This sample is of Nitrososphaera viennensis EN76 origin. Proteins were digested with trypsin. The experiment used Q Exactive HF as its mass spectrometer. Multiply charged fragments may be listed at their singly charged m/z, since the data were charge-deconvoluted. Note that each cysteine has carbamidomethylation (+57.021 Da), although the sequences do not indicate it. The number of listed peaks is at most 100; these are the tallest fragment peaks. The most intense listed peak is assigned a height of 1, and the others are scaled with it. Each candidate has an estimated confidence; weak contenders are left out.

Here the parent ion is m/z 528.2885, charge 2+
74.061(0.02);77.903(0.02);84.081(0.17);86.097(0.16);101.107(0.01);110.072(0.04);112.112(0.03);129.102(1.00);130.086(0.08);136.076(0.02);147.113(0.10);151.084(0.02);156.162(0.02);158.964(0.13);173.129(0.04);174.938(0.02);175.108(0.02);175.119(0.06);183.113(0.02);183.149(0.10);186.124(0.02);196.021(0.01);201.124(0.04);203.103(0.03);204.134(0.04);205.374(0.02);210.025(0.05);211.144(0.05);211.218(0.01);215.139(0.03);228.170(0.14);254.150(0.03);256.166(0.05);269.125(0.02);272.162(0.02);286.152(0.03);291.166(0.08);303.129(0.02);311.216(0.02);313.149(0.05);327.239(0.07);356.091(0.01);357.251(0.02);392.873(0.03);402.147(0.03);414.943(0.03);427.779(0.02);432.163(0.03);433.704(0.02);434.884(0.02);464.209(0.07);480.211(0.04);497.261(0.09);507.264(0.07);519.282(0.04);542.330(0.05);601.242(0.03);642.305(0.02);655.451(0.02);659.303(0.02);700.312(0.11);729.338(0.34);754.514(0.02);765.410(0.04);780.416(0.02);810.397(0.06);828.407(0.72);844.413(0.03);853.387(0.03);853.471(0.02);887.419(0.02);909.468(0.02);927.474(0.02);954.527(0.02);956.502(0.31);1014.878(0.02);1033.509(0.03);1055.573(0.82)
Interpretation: VKVSITDSGK plus a sodium ion in place of a proton (+21.982 Da), site not determined
Confidence: 0.90
Peak identities:
m/z 147.113: y1
m/z 204.134: y2
m/z 291.166: y3
m/z 642.305: y6
m/z 729.338: y7
m/z 828.407: y8
m/z 956.502: y9
m/z 228.170: b2
m/z 327.239: b3
m/z 765.410: b7
m/z 909.468: b9
m/z 129.102: y1-H2O
m/z 130.086: y1-NH3
m/z 186.124: y2-H2O
m/z 810.397: y8-H2O
m/z 211.144: b2-NH3
m/z 519.282: prec-H2O++
m/z 1055.573: prec
m/z 74.061: imm T
m/z 84.081: imm K-NH3
m/z 86.097: imm L/I
m/z 101.107: imm K